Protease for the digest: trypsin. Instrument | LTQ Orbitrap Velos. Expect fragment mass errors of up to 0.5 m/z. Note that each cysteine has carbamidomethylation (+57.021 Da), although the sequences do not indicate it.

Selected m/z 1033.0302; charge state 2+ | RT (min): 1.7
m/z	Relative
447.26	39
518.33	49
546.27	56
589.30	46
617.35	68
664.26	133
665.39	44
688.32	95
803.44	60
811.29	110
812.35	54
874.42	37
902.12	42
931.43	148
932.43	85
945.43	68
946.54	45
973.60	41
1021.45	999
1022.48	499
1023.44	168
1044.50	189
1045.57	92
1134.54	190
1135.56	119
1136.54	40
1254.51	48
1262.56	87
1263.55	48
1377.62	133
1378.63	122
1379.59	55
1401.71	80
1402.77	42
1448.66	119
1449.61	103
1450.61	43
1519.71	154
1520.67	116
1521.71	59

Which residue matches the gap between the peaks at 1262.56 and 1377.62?
Observed difference: 115.06. Matching residue: aspartate (D). Residue mass: 115.03.

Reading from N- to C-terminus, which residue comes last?
Lysine, K.

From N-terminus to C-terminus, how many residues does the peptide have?
18 residues.

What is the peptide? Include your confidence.
YVLAVAADQLPLFDELCK - confident

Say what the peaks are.
  447.26 b4
  518.33 a5
  546.27 b5
  589.30 a6
  617.35 b6
  664.26 y5
  665.39 y5 isotope
  688.32 b7
  803.44 b8
  811.29 y6
  812.35 y6 isotope
  902.12 y16++
  931.43 b9
  932.43 b9 isotope
  1021.45 y8
  1022.48 y8 isotope
  1044.50 b10
  1045.57 b10 isotope
  1134.54 y9
  1135.56 y9 isotope
  1262.56 y10
  1263.55 y10 isotope
  1377.62 y11
  1378.63 y11 isotope
  1401.71 b13
  1402.77 b13 isotope
  1448.66 y12
  1449.61 y12 isotope
  1519.71 y13
  1520.67 y13 isotope

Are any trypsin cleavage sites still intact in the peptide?
Zero.